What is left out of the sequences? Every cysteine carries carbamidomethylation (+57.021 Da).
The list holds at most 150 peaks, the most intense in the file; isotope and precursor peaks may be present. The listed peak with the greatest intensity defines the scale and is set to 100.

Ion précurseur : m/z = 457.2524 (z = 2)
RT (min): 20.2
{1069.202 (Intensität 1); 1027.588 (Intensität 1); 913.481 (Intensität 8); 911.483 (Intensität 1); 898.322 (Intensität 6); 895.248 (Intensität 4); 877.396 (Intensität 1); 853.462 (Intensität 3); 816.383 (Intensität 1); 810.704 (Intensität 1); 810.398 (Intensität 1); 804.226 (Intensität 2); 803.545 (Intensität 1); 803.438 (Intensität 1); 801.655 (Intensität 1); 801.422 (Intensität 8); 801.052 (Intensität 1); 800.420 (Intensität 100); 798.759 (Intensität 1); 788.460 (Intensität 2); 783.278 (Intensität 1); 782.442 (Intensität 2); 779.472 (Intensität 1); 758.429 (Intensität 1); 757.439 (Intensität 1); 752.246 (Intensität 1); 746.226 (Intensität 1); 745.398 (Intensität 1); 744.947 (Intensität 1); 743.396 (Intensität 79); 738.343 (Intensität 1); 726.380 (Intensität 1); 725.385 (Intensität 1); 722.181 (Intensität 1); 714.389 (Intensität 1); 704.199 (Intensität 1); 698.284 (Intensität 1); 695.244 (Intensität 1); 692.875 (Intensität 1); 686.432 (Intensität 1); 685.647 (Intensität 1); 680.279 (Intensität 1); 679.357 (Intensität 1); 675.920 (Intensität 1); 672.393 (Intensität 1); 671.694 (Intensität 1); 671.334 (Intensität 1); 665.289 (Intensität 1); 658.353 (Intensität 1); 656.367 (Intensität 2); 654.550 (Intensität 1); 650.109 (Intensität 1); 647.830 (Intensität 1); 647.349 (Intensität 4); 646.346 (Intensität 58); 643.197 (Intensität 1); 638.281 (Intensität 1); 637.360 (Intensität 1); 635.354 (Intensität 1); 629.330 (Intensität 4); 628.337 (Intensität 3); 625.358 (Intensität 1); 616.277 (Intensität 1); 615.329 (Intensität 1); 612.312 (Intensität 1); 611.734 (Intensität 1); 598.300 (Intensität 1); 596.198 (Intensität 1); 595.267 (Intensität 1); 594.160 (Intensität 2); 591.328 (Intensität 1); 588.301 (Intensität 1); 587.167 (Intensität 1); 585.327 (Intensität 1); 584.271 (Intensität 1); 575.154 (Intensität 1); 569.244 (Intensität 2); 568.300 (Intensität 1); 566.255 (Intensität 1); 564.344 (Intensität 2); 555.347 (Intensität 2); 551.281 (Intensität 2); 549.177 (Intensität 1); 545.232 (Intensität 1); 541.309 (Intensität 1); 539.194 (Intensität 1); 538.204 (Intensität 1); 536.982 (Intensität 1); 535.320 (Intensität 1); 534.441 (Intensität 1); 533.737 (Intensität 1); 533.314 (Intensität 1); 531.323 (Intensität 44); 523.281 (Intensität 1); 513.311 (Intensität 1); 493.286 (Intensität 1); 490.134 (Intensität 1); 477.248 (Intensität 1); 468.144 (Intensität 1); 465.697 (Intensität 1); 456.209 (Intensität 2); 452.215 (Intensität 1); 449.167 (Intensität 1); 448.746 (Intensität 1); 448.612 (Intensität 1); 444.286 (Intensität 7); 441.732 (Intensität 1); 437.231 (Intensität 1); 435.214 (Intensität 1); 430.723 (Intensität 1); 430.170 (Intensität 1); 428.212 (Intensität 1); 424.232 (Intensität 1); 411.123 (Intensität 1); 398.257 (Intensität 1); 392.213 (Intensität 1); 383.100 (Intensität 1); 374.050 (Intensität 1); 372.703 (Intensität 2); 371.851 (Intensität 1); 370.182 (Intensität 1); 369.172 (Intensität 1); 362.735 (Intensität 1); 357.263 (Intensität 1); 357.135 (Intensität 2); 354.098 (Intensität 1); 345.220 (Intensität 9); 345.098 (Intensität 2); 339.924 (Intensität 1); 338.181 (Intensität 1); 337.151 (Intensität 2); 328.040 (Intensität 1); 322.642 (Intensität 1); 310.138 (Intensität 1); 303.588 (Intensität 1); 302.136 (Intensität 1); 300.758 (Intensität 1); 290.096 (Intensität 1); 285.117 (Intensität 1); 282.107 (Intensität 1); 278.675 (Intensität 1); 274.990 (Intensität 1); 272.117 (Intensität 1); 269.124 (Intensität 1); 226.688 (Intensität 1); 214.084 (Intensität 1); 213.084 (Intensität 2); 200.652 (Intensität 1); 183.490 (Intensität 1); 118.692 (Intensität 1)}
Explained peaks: 345.220 y3, 444.286 y4, 531.323 y5, 646.346 y6, 743.396 y7, 800.420 y8, 513.311 y5-18, 628.337 y6-18, 629.330 y6-17, 725.385 y7-18, 726.380 y7-17, 452.215 b5-18, 551.281 b6-18, 448.746 p-17^2, 213.084 PD internal, 357.135 GPDS internal, 647.349 y6 M+1, 801.422 y8 M+1
Potential peptides:
1. IGPDSVIGR [very strong]
Molecular formula: C39H68N12O13
Explained intensity: 72%
Bond coverage: 6 of 8
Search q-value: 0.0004
Source protein: Superoxide dismutase [Cu-Zn] (PDIGIT_LOCUS14028, A0A9W4UUZ0)
Residues: 108-116
Observed mass: 912.490 Da
Peptide ends: one end was not made by the enzyme
Order not shown by the fragments: I7-R9

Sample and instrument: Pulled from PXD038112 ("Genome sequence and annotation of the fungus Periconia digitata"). The analysed material came from Periconia digitata. Sample conditions: strain: Y3 (CNCM I-4278); material: mycelium. Protease: trypsin. Analysis was carried out on timsTOF Pro.